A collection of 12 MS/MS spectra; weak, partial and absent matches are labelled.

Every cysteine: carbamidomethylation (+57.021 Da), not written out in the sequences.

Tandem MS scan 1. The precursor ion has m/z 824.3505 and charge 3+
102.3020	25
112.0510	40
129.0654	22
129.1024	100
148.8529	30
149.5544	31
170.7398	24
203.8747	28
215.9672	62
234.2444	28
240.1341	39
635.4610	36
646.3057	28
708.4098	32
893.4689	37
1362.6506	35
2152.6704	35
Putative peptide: none found
Measured neutral mass: 2470.030 Da

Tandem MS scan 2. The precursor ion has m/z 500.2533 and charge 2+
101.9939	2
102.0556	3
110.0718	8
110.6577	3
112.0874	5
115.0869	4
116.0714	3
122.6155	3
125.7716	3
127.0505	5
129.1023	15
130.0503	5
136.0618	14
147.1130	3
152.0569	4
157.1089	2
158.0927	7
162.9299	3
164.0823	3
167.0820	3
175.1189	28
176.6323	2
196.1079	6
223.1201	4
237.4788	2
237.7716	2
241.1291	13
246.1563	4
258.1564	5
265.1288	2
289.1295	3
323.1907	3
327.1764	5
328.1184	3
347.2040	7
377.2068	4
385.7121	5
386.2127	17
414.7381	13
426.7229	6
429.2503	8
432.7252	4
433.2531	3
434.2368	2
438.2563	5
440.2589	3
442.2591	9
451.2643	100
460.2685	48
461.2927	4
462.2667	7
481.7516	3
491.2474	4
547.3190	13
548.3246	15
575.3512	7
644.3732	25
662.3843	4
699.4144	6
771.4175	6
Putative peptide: no reliable match
Measured neutral mass: 998.492 Da

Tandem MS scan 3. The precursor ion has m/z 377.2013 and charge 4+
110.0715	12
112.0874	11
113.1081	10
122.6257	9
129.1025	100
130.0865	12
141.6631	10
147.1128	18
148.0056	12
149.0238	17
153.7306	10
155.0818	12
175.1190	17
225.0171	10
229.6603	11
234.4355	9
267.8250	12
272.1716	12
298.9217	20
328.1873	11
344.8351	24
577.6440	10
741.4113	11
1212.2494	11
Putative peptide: unidentified
Measured neutral mass: 1504.776 Da

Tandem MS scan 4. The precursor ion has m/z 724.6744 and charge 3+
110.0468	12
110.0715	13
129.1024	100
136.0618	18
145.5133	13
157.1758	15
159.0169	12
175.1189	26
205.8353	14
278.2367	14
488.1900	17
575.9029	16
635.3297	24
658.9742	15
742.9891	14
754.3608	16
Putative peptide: unknown
Measured neutral mass: 2171.001 Da

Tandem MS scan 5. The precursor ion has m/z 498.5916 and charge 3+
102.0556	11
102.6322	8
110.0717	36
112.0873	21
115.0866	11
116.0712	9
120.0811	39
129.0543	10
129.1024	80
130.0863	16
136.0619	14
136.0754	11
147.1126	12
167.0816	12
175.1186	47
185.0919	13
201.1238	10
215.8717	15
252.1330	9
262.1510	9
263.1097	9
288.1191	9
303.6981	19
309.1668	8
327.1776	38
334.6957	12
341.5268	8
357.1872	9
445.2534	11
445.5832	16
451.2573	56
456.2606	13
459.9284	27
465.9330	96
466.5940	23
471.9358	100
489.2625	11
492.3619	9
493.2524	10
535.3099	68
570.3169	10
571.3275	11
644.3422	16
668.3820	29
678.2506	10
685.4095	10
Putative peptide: unassigned
Measured neutral mass: 1492.753 Da

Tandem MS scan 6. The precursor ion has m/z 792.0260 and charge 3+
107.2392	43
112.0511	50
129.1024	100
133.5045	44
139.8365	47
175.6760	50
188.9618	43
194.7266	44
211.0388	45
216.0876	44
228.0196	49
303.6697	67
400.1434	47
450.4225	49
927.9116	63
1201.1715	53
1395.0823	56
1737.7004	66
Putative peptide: not identified
Measured neutral mass: 2373.056 Da

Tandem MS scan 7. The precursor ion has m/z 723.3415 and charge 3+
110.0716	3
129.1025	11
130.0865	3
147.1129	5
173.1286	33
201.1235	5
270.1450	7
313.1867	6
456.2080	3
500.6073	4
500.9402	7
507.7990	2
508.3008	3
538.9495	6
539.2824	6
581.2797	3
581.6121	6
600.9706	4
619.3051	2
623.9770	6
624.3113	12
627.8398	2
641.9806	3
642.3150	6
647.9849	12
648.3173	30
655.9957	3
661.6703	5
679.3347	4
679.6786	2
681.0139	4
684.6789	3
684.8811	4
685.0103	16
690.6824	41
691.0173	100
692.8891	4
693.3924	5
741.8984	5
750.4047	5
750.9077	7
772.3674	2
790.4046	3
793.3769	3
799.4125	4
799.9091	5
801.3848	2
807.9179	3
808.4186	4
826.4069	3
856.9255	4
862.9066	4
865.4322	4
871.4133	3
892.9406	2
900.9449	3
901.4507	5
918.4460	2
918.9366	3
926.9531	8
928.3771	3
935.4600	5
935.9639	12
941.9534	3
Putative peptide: no reliable match
Measured neutral mass: 2167.003 Da

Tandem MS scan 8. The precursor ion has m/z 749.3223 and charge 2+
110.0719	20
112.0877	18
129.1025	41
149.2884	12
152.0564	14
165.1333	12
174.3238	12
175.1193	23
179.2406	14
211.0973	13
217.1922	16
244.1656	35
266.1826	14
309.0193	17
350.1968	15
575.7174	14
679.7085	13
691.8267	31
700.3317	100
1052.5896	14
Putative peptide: unassigned
Measured neutral mass: 1496.630 Da

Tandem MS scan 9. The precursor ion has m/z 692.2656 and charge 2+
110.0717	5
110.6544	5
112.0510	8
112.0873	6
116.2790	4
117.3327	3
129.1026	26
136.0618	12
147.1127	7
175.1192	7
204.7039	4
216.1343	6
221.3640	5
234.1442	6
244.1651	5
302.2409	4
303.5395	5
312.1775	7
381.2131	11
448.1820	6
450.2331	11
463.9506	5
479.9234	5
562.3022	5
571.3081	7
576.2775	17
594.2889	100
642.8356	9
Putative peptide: no reliable match
Measured neutral mass: 1382.517 Da

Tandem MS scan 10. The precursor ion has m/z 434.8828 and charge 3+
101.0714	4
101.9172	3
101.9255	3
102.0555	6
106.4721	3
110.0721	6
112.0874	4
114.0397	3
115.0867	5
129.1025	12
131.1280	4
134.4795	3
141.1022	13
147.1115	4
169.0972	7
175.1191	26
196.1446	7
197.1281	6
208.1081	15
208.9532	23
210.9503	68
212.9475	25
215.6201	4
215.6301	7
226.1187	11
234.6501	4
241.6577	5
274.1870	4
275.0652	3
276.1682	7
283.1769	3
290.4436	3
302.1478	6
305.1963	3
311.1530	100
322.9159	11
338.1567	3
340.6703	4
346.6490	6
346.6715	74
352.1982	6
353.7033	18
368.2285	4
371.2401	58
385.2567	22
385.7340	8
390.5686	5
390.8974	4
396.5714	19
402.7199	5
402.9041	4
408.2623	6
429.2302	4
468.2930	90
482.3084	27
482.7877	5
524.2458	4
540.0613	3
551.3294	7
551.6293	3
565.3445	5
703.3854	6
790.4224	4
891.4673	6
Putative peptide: no reliable match
Measured neutral mass: 1301.627 Da

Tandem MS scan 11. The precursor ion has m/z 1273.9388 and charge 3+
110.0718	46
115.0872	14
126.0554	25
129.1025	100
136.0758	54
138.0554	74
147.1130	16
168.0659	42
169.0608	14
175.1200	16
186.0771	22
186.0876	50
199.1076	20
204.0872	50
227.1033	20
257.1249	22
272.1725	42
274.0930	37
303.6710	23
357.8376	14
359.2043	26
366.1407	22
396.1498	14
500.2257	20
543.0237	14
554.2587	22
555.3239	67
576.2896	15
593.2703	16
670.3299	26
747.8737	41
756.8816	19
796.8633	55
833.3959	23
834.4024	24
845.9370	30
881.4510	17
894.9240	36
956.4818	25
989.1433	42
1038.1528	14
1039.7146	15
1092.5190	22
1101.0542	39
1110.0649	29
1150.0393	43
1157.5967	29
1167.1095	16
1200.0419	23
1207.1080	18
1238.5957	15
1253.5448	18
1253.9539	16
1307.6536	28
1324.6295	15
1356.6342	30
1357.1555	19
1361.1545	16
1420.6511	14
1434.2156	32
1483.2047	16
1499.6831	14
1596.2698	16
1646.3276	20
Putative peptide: unidentified
Measured neutral mass: 3818.795 Da

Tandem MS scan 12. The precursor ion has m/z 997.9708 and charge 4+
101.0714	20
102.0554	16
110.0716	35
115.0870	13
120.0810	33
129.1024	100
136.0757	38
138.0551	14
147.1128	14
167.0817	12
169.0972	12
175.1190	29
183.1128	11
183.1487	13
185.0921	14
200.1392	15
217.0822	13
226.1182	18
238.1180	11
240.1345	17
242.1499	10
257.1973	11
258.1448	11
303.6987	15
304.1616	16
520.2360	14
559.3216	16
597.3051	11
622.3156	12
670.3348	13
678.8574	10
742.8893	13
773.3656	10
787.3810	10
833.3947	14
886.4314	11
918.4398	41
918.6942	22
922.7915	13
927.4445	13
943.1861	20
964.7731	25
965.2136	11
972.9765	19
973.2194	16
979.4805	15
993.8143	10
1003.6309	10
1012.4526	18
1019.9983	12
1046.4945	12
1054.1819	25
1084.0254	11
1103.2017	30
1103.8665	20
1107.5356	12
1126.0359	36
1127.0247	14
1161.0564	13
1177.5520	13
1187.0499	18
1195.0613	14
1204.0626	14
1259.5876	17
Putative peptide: no confident match
Measured neutral mass: 3987.854 Da

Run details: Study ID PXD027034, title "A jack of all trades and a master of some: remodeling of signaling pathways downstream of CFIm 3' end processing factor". Sample source (organism): Homo sapiens. Instrument used: Q Exactive HF.